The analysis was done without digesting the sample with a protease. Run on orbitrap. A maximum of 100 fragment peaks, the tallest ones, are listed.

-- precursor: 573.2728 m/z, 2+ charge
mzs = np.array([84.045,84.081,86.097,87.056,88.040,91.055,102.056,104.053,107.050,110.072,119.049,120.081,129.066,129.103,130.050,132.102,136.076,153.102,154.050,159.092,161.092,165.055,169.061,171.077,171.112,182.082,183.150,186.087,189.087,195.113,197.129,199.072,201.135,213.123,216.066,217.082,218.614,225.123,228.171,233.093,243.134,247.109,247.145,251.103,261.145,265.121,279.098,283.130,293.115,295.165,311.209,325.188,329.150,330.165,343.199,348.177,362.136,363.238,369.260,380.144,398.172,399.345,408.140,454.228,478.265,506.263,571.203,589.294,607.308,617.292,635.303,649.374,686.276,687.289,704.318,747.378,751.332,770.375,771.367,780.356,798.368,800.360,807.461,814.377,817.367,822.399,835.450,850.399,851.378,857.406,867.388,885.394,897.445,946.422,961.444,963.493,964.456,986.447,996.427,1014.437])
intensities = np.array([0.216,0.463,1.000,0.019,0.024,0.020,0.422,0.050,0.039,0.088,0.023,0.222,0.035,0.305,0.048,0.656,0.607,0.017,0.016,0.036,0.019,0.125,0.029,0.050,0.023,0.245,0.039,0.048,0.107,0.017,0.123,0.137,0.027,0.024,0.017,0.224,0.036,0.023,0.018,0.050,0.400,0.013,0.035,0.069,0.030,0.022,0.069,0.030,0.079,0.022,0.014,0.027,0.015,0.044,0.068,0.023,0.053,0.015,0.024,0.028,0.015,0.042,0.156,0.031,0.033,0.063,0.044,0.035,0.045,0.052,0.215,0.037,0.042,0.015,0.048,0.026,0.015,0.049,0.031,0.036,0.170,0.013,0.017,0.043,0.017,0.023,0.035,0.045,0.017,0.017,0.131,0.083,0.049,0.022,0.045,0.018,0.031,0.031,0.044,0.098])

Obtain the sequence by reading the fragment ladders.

Precursor neutral mass is 1144.531 Da (m/z 573.2728, charge state 2+).

The y ladder begins at 19.018 (water plus a proton) and is read from the C-terminus:
y1 132.102: +113.084 = L/I
y2 261.145: +129.043 = E
y3 348.177: +87.032 = S
Going from the last y ion to the whole peptide (MH+): 797.36 = unidentified residues

b series read N-terminus first; origin at a proton (1.007):
b2 228.171: +227.164 = a mass that would fit K + V
b3 343.199: +115.028 = D
b4 506.263: +163.064 = Y
b5 635.303: +129.040 = E
b6 798.368: +163.065 = Y
b7 885.394: +87.026 = S
b8 1014.437: +129.043 = E
Gap from the last b ion to MH+ - H2O: 113.09 = L/I

Together the steps give [227.164 Da]DYEYSEL, with each open stretch written as its mass. Any L could be I.

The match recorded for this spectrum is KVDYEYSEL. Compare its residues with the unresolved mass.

227.164 Da is KV, whose residues add up to 227.163.
The peptide's calculated mass is 1144.529 Da.

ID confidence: 0.99
Peak assignments: 132.102 is y1 +L; 261.145 is y2 +E; 348.177 is y3 +S; 228.171 is b2 +KV; 343.199 is b3 +D; 506.263 is b4 +Y; 635.303 is b5 +E; 798.368 is b6 +Y; 885.394 is b7 +S; 1014.437 is b8 +E; 243.134 is y2-H2O; 330.165 is y3-H2O; 325.188 is b3-H2O; 617.292 is b5-H2O; 780.356 is b6-H2O; 867.388 is b7-H2O; 996.427 is b8-H2O; 478.265 is a4; 607.308 is a5; 770.375 is a6; 857.406 is a7; 986.447 is a8; 189.087 is SE-CO internal; 199.072 is SE-H2O internal; 217.082 is SE internal; 233.093 is YS-H2O internal; 251.103 is YS internal; 265.121 is YE-CO internal; 279.098 is DY internal; 293.115 is YE internal; 362.136 is EYS-H2O internal; 380.144 is EYS internal; 408.140 is DYE internal; 571.203 is DYEY internal; 84.045 is Imm-E-H2O; 84.081 is Imm-K-NH3; 86.097 is Imm-L/I; 88.040 is Imm-D; 102.056 is Imm-E; 136.076 is Imm-Y